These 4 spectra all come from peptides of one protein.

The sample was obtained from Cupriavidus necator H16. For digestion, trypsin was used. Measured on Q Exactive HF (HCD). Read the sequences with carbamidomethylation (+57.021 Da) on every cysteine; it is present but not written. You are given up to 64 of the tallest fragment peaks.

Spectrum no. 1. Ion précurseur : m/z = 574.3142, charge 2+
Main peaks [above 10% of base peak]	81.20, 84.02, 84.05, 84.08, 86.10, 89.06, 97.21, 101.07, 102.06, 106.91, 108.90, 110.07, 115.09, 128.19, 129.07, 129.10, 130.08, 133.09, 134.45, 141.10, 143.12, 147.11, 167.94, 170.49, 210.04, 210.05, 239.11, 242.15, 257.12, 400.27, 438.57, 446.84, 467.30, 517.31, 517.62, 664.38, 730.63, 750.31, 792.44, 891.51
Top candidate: AGQVQFRVDK
Confidence in the match: near certain
Alternatives: nothing close
What each peak is: 84.05 -> immonium Q-NH3 | 84.08 -> immonium K-NH3 | 101.07 -> a2 | 129.07 -> b2 | 129.10 -> y1-H2O | 147.11 -> y1 | 239.11 -> b3-H2O | 257.12 -> b3 | 517.31 -> y4 | 664.38 -> y5 | 792.44 -> y6 | 891.51 -> y7

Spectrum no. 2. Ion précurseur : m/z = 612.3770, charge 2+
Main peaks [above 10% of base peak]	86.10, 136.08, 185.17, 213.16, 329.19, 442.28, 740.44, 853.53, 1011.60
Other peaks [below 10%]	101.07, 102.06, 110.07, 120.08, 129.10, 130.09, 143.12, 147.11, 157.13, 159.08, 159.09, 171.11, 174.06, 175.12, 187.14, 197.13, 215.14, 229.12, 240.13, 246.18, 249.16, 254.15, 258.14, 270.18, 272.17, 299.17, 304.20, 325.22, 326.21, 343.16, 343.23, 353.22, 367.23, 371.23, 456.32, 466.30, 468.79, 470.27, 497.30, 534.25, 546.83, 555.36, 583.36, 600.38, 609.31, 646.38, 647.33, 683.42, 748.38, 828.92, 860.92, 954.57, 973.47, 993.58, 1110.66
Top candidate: IVGTLGQILGPR
Confidence in the match: near certain
Alternatives: nothing close
What each peak is: 86.10 -> immonium L/I | 101.07 -> immonium Q | 143.12 -> LG-CO internal | 159.08 -> GT internal | 171.11 -> LG internal | 175.12 -> y1 | 185.17 -> a2 | 187.14 -> TL-CO internal | 197.13 -> TL-H2O internal | 213.16 -> b2 | 215.14 -> TL internal | 240.13 -> VGT-H2O internal | 258.14 -> VGT internal | 270.18 -> b3 | 272.17 -> y2 | 299.17 -> LGQ internal | 329.19 -> y3 | 343.23 -> a4 | 353.22 -> b4-H2O | 371.23 -> b4 | 442.28 -> y4 | 466.30 -> b5-H2O | 468.79 -> y9-H2O++ | 497.30 -> y10-H2O++ | 546.83 -> y11-H2O++ | 555.36 -> y5 | 683.42 -> y6 | 740.44 -> y7 | 853.53 -> y8 | 954.57 -> y9 | 993.58 -> y10-H2O | 1011.60 -> y10 | 1110.66 -> y11

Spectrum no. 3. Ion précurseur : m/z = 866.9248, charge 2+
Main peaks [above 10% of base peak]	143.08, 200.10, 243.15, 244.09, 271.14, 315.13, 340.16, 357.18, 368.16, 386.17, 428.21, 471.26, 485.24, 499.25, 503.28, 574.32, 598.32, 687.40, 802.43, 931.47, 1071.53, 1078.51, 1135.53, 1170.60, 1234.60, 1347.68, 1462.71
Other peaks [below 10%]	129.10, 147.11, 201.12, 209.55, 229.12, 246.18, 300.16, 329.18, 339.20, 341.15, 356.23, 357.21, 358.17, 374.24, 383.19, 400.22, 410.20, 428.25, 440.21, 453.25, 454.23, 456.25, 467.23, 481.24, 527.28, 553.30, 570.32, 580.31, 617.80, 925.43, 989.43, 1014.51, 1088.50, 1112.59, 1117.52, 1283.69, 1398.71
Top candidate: AAGADIVGM[Oxidation]EDLAEQVK
Confidence in the match: near certain
Alternatives: nothing close
What each peak is: 129.10 -> y1-H2O | 143.08 -> b2 | 147.11 -> y1 | 200.10 -> b3 | 201.12 -> DI-CO internal | 229.12 -> DI internal | 243.15 -> a4 | 244.09 -> GAD internal | 246.18 -> y2 | 271.14 -> b4 | 300.16 -> ADI internal | 315.13 -> AGAD internal | 356.23 -> y3-H2O | 357.18 -> EQV internal | 357.21 -> y3-NH3 | 358.17 -> a5 | 368.16 -> b5-H2O | 374.24 -> y3 | 386.17 -> b5 | 428.21 -> AEQV internal | 471.26 -> a6 | 481.24 -> b6-H2O | 499.25 -> b6 | 503.28 -> y4 | 570.32 -> a7 | 574.32 -> y5 | 580.31 -> b7-H2O | 598.32 -> b7 | 617.80 -> y11++ | 687.40 -> y6 | 802.43 -> y7 | 931.47 -> y8 | 1014.51 -> y9-CH4SO | 1071.53 -> y10-CH4SO | 1078.51 -> y9 | 1117.52 -> y10-H2O | 1135.53 -> y10 | 1170.60 -> y11-CH4SO | 1234.60 -> y11 | 1283.69 -> y12-CH4SO | 1347.68 -> y12 | 1398.71 -> y13-CH4SO | 1462.71 -> y13

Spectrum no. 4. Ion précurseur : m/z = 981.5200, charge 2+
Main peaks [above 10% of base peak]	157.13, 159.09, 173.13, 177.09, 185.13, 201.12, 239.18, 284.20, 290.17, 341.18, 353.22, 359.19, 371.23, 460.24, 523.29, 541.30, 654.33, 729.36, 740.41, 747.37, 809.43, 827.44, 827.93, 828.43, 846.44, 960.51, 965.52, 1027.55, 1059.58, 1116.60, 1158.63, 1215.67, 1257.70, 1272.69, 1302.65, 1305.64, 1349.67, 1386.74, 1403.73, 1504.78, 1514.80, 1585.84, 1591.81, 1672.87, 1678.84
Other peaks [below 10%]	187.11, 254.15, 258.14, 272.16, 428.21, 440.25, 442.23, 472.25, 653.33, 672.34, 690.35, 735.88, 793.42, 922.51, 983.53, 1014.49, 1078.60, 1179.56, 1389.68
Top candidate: IAVSSTMGVGVRVEQASLSA
Confidence in the match: near certain
Alternatives: nothing close
What each peak is: 157.13 -> a2 | 173.13 -> SL-CO internal | 177.09 -> y2 | 185.13 -> b2 | 187.11 -> VS internal | 201.12 -> SL internal | 258.14 -> AVS internal | 272.16 -> y3-H2O | 284.20 -> b3 | 290.17 -> y3 | 353.22 -> b4-H2O | 359.19 -> y4-H2O | 371.23 -> b4 | 428.21 -> VEQA internal | 440.25 -> b5-H2O | 541.30 -> b6-H2O | 672.34 -> b7-H2O | 690.35 -> b7 | 729.36 -> b8-H2O | 747.37 -> b8 | 793.42 -> b16++ | 827.93 -> b17-H2O++ | 828.43 -> b9-H2O | 846.44 -> b9 | 960.51 -> y9 | 1059.58 -> y10 | 1116.60 -> y11 | 1158.63 -> b12 | 1215.67 -> y12 | 1257.70 -> b13 | 1272.69 -> y13 | 1386.74 -> b14 | 1403.73 -> y14 | 1504.78 -> y15 | 1514.80 -> b15 | 1585.84 -> b16 | 1591.81 -> y16 | 1672.87 -> b17 | 1678.84 -> y17

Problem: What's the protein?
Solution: Large ribosomal subunit protein uL1 (rplA, Q0K603).

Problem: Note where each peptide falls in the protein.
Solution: AAGADIVGMEDLAEQVK (89-105), IVGTLGQILGPR (123-134), AGQVQFRVDK (158-167), IAVSSTMGVGVRVEQASLSA (212-231).

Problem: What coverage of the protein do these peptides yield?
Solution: Sequence coverage is 26% (59 of 231 residues).